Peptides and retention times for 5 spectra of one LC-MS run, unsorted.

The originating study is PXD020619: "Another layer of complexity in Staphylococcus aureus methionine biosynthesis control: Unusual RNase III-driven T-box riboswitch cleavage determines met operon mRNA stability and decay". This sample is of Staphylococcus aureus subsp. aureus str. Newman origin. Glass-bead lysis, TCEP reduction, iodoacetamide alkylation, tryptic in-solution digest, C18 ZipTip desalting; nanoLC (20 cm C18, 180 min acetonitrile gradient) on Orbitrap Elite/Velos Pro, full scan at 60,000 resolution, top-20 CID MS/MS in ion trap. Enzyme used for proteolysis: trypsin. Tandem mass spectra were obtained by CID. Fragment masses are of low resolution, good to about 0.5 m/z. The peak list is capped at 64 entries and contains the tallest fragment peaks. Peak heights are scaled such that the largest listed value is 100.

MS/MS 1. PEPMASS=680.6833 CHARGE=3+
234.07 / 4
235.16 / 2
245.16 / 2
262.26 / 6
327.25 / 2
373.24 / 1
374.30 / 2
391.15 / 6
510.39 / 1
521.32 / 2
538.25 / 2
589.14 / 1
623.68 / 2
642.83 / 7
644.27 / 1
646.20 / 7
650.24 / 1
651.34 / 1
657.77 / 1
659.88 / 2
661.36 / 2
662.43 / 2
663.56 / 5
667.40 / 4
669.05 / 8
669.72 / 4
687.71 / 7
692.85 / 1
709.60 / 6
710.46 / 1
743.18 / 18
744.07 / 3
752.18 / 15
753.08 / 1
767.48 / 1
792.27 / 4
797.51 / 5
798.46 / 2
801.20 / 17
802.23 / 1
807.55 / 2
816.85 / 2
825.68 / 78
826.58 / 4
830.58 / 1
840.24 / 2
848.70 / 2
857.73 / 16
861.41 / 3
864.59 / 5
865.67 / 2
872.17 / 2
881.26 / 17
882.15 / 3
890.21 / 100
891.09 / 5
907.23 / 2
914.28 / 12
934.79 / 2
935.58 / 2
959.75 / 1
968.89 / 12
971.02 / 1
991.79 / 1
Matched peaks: 245.16: b2-NH3, 262.26: b2, 374.30: b3-NH3, 391.15: b3, 538.25: b4, 667.40: b5, 687.71: y12²⁺, 743.18: y13-H2O²⁺, 752.18: y13²⁺, 825.68: y14²⁺, 864.59: y8, 865.67: y8 M+1, 881.26: y15-H2O²⁺, 890.21: y15²⁺
Top hit: NFEFEPFQHPITGELVK[Label:13C(6)15N(2)] [high, 99%]
RT (min): 112.1

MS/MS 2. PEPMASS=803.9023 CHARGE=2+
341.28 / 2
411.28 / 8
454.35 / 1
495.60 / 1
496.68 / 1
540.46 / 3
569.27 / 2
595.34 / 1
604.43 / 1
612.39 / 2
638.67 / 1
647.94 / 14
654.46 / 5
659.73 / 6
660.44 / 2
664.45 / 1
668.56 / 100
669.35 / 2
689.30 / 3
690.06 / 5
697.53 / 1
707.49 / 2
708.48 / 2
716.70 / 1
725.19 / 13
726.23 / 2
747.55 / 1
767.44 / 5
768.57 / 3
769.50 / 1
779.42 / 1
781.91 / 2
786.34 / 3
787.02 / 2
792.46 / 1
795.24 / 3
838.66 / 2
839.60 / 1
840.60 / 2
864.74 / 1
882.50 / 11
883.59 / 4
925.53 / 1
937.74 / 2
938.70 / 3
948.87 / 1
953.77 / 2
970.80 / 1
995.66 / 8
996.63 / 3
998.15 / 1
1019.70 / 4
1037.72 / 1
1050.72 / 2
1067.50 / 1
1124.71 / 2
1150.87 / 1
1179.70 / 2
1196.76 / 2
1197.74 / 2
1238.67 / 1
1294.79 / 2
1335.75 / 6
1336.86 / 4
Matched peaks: 411.28: y3, 540.46: y4, 612.39: b6, 654.46: y5, 668.56: y11²⁺, 707.49: b7-H2O, 708.48: b7-NH3, 725.19: y12²⁺, 767.44: y6, 768.57: y6 M+1, 882.50: y7, 883.59: y7 M+1, 995.66: y8, 996.63: y8 M+1, 1124.71: y9, 1179.70: b11-NH3, 1335.75: y11, 1336.86: y11 M+1
Top hit: TGLPNELDLNEPER[Label:13C(6)15N(4)] [high, 99%]
RT (min): 85.9

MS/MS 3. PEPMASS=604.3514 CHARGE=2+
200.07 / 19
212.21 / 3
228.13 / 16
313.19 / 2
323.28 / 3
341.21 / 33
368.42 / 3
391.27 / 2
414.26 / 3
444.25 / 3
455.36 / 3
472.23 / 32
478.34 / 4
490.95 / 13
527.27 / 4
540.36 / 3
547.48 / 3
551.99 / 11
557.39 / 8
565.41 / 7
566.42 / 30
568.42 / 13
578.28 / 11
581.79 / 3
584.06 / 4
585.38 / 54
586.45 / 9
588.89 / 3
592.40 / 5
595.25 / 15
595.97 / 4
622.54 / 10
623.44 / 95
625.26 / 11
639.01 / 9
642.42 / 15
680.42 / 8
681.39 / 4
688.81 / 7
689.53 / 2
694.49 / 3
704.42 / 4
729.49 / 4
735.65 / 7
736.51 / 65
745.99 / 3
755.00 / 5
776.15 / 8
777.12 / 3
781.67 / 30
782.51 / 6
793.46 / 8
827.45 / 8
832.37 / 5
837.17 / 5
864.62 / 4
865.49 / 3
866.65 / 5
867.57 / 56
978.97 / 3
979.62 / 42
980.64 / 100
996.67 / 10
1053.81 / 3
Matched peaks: 200.07: a2, 212.21: y2, 228.13: b2, 313.19: a3, 323.28: b3-H2O, 341.21: b3, 368.42: y4, 444.25: a4, 455.36: b4-NH3, 472.23: b4, 490.95: y10²⁺, 547.48: y11²⁺, 557.39: a5, 566.42: y6, 568.42: b5-NH3, 585.38: b5, 586.45: b5 M+1, 595.25: parent-H2O²⁺, 623.44: y7, 642.42: b6, 736.51: y8, 867.57: y9, 979.62: b10-NH3, 980.64: y10, 996.67: b10
Top hit: NILMIGPTGVGK[Label:13C(6)15N(2)] [high, 99%]
RT (min): 89.8

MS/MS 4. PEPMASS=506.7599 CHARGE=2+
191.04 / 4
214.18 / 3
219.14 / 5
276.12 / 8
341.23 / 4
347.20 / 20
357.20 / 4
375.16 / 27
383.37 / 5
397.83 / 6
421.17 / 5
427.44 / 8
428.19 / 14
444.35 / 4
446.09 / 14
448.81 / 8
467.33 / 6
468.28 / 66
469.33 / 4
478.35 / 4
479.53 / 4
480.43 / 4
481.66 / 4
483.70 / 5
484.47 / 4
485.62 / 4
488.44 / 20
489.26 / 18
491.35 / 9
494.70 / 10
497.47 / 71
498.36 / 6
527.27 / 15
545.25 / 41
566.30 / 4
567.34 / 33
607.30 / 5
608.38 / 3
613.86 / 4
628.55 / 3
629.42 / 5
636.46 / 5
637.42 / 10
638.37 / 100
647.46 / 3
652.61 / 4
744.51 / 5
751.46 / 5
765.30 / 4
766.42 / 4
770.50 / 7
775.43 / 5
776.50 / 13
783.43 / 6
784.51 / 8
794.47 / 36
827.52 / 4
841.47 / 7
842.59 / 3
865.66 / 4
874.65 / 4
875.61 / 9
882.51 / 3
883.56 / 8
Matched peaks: 191.04: a2, 219.14: b2, 276.12: b3, 347.20: a4, 357.20: b4-H2O, 375.16: b4, 428.19: b5-H2O, 446.09: b5, 468.28: y4, 469.33: y4 M+1, 497.47: parent-H2O²⁺, 527.27: b6-H2O, 545.25: b6, 567.34: y5, 638.37: y6, 776.50: y8-H2O, 794.47: y8
Top hit: SMGVAVPEGR[Label:13C(6)15N(4)] [high, 99%]
RT (min): 49.0

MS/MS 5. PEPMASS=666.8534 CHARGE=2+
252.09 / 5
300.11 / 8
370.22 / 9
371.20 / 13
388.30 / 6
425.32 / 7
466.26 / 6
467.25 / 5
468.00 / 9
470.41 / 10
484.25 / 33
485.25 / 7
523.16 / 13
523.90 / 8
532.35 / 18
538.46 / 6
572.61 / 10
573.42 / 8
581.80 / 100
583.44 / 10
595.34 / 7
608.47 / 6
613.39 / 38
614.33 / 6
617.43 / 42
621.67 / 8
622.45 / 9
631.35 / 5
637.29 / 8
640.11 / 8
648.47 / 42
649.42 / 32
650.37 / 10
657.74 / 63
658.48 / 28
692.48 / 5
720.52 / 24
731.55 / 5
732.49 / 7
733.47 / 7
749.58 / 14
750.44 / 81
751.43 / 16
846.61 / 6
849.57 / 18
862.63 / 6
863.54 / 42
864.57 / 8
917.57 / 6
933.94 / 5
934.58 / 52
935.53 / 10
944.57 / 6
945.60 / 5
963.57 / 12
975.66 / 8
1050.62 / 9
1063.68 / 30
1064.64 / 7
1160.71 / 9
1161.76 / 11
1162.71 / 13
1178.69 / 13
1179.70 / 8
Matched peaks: 370.22: y3, 425.32: b8²⁺, 466.26: y4-H2O, 468.00: y8²⁺, 470.41: b5, 484.25: y4, 485.25: y4 M+1, 532.35: y9²⁺, 581.80: y10²⁺, 583.44: b6, 595.34: y5-H2O, 613.39: y5, 614.33: y5 M+1, 617.43: y11²⁺, 657.74: parent-H2O²⁺, 692.48: a7, 720.52: b7, 732.49: y6-H2O, 750.44: y6, 751.43: y6 M+1, 846.61: y7-NH3, 849.57: b8, 863.54: y7, 864.57: y7 M+1, 917.57: y8-NH3, 934.58: y8, 935.53: y8 M+1, 963.57: b9, 1050.62: b10, 1063.68: y9, 1064.64: y9 M+1, 1160.71: b11-H2O, 1162.71: y10, 1178.69: b11, 1179.70: b11 M+1
Top hit: VAVEALHENSQK[Label:13C(6)15N(2)] [high, 99%]
RT (min): 32.7